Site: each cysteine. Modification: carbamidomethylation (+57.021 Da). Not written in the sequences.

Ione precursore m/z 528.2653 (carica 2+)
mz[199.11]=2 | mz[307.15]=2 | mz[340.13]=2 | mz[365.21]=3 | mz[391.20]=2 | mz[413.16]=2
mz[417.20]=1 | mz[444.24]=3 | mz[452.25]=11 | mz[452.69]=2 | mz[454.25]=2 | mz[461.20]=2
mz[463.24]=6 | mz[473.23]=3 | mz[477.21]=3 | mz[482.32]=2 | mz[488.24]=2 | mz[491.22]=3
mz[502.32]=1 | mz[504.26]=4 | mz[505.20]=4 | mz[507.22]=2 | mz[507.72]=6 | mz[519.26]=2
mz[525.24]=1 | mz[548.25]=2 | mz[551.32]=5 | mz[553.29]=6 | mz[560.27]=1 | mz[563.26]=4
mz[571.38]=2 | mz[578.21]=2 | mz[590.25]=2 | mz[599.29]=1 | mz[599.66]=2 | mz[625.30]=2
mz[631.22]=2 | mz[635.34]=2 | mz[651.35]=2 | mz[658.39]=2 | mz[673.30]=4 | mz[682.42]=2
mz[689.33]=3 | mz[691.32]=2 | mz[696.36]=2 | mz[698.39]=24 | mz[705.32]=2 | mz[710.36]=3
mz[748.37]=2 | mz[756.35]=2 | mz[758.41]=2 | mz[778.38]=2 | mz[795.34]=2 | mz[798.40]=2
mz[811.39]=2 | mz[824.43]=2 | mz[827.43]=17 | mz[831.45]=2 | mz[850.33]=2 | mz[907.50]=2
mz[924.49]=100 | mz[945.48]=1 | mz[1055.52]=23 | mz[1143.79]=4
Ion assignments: b3-18 at 340.13, y3 at 365.21, y4 at 452.25, a4 at 477.21, b4 at 505.20, parent-18^2+ at 519.26, y5 at 551.32, internal PEFVS at 560.27, b6-18 at 673.30, b6 at 691.32, y6 at 698.39, y7 at 827.43, y8 at 924.49, parent at 1055.52
Peptide: MPEFVSFAK
How sure: confident, 99%
Mods: none | Precursor error: +0.3 ppm | Bond coverage: 6 of 8

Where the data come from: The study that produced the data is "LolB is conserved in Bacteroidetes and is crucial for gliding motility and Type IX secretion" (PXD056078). Derived from Flavobacterium johnsoniae. Membranes pelleted by ultracentrifugation, inner membrane solubilized with N-lauroylsarcosine; FASP trypsin digestion; nanoElute2 60 min gradient, C18 25 cm column; timsTOF Pro PASEF; PEAKS label-free quantification. Protein digestion was performed with trypsin. Analysis was carried out on timsTOF Pro.